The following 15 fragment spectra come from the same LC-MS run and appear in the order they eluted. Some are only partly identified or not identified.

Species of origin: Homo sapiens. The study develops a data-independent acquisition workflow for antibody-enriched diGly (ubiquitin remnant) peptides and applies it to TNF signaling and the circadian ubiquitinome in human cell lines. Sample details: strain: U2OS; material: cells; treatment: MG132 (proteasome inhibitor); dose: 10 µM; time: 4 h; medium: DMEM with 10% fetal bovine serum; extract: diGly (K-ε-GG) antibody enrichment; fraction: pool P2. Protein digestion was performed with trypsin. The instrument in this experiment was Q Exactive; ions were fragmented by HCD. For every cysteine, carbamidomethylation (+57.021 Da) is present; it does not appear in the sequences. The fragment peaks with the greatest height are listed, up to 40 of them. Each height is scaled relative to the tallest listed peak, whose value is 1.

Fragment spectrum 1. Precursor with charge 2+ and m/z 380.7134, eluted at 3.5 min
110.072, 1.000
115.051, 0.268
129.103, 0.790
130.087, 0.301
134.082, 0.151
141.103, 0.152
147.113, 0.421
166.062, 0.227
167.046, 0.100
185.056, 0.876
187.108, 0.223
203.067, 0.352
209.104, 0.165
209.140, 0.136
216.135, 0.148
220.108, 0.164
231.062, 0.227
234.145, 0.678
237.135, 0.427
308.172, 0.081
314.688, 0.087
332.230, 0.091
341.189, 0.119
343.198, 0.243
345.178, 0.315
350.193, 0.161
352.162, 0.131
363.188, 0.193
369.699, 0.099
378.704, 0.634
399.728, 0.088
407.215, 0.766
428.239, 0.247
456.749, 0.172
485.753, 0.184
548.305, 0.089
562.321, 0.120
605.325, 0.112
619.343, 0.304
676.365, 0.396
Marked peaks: none made
Sequence: unassigned
Measured neutral mass: 759.412 Da

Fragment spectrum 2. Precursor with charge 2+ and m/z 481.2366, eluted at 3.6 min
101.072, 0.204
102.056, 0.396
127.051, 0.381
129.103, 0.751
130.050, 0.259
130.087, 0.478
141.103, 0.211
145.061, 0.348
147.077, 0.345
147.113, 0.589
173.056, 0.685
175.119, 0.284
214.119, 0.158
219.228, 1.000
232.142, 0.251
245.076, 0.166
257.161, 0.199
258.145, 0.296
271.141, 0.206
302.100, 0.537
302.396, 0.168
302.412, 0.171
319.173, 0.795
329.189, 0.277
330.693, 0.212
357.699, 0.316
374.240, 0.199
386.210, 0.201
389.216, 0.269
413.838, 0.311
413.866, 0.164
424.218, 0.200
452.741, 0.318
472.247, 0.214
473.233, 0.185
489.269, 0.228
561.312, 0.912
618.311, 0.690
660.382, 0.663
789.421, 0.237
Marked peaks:
imm(E)	102.056
a2	145.061
b2	173.056
y1	175.119
y2	232.142
b3	302.100
y3	319.173
y5^2	330.693
y6-H2O^2	386.210
y4	561.312
y5	660.382
y6	789.421
Sequence: GDEVK(+114.04)SGR (0.85); alternatively other (0.15)
Calculated mass: 960.4625 Da | Measured neutral mass: 960.459 Da | Order taken from the database: G1-D2

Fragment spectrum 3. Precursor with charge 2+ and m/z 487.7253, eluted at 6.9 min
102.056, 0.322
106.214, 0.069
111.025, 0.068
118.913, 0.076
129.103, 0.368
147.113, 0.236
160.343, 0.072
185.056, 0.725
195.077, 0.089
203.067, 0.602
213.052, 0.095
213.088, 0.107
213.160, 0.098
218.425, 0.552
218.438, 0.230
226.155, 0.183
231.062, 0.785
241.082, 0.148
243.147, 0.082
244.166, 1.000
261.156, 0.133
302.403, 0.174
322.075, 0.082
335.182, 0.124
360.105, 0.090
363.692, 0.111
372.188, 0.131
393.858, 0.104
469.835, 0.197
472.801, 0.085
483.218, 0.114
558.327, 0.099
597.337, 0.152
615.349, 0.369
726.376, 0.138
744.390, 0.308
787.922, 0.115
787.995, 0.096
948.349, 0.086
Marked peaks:
imm(E)	102.056
y1-H2O	129.103
y1	147.113
a2	203.067
b2-H2O	213.052
y2-H2O	226.155
b2	231.062
y2	244.166
b3	360.105
y5-H2O^2	363.692
internal EK(+114.04)	372.188
y4-H2O	597.337
y4	615.349
y5-H2O	726.376
y5	744.390
Sequence: DDEEK(+114.04)PK (0.75); alternatively other (0.25)
Measured neutral mass: 973.436 Da

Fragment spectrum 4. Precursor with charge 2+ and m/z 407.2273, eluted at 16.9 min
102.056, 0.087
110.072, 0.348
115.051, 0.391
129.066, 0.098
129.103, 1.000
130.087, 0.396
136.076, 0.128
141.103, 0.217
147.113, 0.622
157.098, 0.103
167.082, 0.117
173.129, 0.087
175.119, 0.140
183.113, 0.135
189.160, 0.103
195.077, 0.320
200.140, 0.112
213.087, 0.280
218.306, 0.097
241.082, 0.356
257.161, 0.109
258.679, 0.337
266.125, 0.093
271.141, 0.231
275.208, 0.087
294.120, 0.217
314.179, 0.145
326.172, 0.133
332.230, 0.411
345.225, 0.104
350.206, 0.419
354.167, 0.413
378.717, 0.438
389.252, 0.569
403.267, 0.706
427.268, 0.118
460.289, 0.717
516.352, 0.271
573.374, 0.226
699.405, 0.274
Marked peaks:
imm(E)	102.056
y1-H2O	129.103
y1-NH3	130.087
y1	147.113
a2	213.087
b2	241.082
a3	326.172
b3	354.167
y3	389.252
internal LAKN	427.268
y4	460.289
y5	573.374
Sequence: (-17.03)-QELAKNK (0.65); alternatively other (0.35)
Measured neutral mass: 812.440 Da

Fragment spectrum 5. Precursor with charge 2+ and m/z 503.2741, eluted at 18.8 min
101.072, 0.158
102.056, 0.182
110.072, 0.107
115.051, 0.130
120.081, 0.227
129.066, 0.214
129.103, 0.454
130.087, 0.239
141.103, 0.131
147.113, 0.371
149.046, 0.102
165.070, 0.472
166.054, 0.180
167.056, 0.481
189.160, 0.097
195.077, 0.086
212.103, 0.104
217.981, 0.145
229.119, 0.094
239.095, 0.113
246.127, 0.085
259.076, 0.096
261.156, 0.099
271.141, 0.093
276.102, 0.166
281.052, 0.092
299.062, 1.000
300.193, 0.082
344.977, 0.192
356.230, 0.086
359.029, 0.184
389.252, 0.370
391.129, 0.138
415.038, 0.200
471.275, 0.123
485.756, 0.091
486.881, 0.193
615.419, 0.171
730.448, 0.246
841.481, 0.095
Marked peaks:
imm(Q)	101.072
y1-H2O	129.103
y1-NH3	130.087
y1	147.113
b2-CH4SO	212.103
b2-NH3	259.076
b2	276.102
y2	389.252
b3	391.129
precursor-CH4SO^2	471.275
y4	615.419
y5	730.448
y6-NH3	841.481
Sequence: M(+15.99)QDLLK(+114.04)K (0.80); alternatively other (0.20)
Measured neutral mass: 1004.534 Da

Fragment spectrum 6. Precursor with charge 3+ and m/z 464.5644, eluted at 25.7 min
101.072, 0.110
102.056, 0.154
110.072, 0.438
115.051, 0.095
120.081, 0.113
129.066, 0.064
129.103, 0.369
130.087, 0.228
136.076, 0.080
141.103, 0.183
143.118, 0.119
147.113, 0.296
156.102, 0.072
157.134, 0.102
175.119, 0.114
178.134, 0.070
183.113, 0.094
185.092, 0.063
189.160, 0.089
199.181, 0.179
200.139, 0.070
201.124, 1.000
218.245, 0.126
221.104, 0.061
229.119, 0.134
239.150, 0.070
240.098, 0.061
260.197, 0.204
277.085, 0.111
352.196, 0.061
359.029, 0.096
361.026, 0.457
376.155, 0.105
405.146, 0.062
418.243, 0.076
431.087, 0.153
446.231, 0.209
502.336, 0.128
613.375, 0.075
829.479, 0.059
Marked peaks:
imm(Q)	101.072
imm(E)	102.056
y1-H2O	129.103
y1-NH3	130.087
y1	147.113
a2	201.124
b2	229.119
y2	260.197
b3	376.155
internal M(+15.99)EQ	405.146
y3	502.336
Sequence: DIM(+15.99)EQEQK(+114.04)LK (0.55); alternatively other (0.45)
Measured neutral mass: 1390.671 Da

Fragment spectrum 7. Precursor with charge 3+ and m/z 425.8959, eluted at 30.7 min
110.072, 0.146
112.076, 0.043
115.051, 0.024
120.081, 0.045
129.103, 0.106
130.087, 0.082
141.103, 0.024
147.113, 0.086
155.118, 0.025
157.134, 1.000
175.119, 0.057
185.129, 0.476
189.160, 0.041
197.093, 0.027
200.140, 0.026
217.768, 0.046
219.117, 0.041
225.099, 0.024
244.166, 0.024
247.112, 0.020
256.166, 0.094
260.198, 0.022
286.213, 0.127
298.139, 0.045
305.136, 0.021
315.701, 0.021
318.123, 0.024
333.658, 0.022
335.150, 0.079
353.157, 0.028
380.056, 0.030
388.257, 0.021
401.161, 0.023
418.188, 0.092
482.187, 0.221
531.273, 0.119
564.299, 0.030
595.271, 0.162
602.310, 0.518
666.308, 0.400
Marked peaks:
y1-H2O	129.103
y1-NH3	130.087
y1	147.113
a2	219.117
b2	247.112
y2	260.198
y4^2	315.701
y3	388.257
Sequence: M(+15.99)VNIDGK(+114.04)QIK (0.75); alternatively other (0.25)
Measured neutral mass: 1274.666 Da

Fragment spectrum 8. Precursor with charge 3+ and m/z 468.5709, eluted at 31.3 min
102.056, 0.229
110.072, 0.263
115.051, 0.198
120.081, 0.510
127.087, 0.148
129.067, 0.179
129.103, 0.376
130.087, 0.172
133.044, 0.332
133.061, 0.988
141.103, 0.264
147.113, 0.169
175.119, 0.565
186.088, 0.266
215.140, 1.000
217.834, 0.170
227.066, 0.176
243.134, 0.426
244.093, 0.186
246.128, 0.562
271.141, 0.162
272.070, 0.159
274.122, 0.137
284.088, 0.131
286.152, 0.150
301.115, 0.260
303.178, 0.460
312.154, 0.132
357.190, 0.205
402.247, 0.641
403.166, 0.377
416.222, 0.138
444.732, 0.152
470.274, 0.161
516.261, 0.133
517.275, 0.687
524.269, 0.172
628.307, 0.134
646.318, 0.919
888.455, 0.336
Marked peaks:
imm(E)	102.056
imm(C(cam))	133.044
y1	175.119
a2	215.140
b2	243.134
internal CL-CO	246.128
internal CL	274.122
y2-NH3	286.152
y2	303.178
y3	402.247
b3	403.166
y6^2	444.732
internal CLK(+114.04)	516.261
y4	517.275
y5-H2O	628.307
y5	646.318
y6	888.455
Sequence: LECLK(+114.04)EDVQR (0.99)
Calculated mass: 1402.6875 Da | Measured neutral mass: 1402.691 Da | Order taken from the database: L1-E2

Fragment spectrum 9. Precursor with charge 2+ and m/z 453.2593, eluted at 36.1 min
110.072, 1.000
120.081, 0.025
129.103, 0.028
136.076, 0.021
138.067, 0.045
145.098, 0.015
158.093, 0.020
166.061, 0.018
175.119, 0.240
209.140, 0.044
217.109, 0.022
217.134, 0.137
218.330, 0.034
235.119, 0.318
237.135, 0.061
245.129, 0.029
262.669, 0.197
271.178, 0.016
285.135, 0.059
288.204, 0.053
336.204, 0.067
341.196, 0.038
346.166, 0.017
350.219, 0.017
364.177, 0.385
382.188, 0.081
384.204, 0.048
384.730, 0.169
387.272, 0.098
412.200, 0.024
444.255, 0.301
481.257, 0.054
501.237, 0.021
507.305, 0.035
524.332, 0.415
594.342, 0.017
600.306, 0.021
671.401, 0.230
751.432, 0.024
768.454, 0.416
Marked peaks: none made
Sequence: no reliable match
Measured neutral mass: 904.504 Da

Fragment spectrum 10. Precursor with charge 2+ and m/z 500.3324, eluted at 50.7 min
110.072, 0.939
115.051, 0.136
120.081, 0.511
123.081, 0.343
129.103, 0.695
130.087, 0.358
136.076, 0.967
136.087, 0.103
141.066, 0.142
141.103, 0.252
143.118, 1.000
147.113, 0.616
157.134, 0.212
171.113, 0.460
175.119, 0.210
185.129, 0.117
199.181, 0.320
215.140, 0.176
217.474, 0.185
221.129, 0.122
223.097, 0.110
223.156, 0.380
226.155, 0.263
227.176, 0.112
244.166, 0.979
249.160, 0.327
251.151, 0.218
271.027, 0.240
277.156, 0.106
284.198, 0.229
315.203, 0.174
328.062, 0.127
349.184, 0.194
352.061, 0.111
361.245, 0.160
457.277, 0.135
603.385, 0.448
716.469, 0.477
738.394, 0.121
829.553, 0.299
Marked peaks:
y1-H2O	129.103
y1-NH3	130.087
a2	143.118
y1	147.113
b2	171.113
b3	284.198
y3	361.245
internal LK(+114.04)T	457.277
y4	603.385
y5	716.469
y6	829.553
Sequence: GLLLK(+114.04)TIK (0.90)
Calculated mass: 998.6488 Da | Measured neutral mass: 998.650 Da | Order taken from the database: G1-L2, T6-I7

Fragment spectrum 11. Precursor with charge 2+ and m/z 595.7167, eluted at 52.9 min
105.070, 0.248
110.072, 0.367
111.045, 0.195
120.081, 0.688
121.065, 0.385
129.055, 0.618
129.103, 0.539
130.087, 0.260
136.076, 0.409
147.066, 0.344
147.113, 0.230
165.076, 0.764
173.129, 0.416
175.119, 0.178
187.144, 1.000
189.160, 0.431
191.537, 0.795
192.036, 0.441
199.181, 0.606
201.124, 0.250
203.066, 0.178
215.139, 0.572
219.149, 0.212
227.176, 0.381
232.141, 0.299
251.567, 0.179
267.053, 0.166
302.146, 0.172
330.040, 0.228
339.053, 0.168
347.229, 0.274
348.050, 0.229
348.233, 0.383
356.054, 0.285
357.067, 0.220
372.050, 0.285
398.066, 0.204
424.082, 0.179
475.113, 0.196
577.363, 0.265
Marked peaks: none made
Sequence: no peptide assigned
Measured neutral mass: 1189.419 Da

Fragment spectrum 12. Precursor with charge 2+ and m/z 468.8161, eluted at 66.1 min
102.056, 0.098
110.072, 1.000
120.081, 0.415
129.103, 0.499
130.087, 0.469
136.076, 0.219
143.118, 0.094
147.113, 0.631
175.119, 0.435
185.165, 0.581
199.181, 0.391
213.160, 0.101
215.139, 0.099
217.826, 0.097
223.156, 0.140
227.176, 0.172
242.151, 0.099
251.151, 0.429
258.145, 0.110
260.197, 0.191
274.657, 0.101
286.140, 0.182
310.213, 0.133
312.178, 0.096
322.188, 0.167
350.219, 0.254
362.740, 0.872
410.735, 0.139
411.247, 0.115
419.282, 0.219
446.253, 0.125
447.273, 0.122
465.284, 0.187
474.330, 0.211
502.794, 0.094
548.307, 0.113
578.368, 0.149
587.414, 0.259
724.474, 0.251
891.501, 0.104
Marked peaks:
imm(H)	110.072
y1-H2O	129.103
y1-NH3	130.087
y1	147.113
a2	185.165
internal LL-CO	199.181
b2	213.160
internal LT	215.139
internal LH-CO	223.156
internal LL	227.176
internal LH	251.151
y2	260.197
b3	350.219
y6^2	362.740
y7^2	419.282
internal LHLT	465.284
y4	474.330
y5	587.414
y6	724.474
Sequence: VLHLTLLK (0.95)
Calculated mass: 935.6168 Da | Measured neutral mass: 935.618 Da | Order taken from the database: T5-L6

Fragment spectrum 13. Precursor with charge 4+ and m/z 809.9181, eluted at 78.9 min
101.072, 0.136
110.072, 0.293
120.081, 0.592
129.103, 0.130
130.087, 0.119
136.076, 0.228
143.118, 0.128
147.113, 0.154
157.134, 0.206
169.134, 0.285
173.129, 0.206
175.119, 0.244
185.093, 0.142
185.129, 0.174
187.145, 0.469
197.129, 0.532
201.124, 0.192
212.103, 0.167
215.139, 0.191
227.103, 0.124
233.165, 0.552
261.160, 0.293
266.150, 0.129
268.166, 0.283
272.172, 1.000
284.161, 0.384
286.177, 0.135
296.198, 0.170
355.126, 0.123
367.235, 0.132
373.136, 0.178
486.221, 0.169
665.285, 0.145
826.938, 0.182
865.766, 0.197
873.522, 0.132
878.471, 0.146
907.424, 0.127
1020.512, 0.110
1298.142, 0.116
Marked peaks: none made
Sequence: unassigned
Measured neutral mass: 3235.643 Da

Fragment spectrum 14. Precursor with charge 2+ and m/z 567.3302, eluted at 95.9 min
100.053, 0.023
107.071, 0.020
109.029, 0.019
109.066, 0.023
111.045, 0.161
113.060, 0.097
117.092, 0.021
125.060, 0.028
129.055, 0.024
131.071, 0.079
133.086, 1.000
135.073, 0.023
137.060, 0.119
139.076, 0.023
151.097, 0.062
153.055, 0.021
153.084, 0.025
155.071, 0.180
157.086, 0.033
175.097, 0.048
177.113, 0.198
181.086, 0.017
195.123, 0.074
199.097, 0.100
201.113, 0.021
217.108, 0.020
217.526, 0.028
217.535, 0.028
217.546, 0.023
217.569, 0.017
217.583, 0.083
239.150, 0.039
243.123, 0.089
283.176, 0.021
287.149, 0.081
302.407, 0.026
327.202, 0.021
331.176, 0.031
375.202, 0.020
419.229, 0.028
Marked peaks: none made
Sequence: no peptide assigned
Measured neutral mass: 1132.646 Da

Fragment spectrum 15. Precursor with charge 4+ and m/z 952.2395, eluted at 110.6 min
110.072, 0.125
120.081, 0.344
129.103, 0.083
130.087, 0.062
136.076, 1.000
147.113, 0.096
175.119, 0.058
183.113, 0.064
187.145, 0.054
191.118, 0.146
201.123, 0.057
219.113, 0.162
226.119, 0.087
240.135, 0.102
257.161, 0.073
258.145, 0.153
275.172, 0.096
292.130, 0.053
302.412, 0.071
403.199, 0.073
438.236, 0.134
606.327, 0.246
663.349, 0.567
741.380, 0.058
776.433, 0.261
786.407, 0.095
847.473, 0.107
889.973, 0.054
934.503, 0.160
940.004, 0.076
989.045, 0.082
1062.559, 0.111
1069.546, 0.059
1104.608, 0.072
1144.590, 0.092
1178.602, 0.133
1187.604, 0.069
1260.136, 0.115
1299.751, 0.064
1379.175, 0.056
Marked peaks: none made
Sequence: unassigned
Measured neutral mass: 3804.929 Da